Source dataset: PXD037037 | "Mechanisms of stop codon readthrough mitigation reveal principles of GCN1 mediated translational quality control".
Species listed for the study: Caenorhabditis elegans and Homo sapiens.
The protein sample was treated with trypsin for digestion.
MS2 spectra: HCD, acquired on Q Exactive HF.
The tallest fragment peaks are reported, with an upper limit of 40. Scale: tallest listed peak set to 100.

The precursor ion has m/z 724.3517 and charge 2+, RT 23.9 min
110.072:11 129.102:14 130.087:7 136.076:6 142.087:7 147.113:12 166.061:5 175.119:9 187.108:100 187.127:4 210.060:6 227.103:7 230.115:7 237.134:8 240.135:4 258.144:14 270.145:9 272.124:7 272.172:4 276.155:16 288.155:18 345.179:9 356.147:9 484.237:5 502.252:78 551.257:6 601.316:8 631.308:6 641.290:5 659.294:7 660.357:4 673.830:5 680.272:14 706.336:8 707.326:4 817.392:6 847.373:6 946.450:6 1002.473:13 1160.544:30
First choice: TK[Carboxymethyl]GTGGASEVPEEK (75%)
Marked peaks:
  129.102 y1-H2O
  130.087 y1-NH3
  147.113 y1
  227.103 internal PE
  258.144 y2-H2O
  270.145 b2-H2O
  276.155 y2
  288.155 b2
  345.179 b3
  356.147 internal PEE
  484.237 y4-H2O
  502.252 y4
  601.316 y5
  631.308 b7
  673.830 y13^2+
  817.392 y7
  847.373 b9
  946.450 b10
  1002.473 y10
  1160.544 y12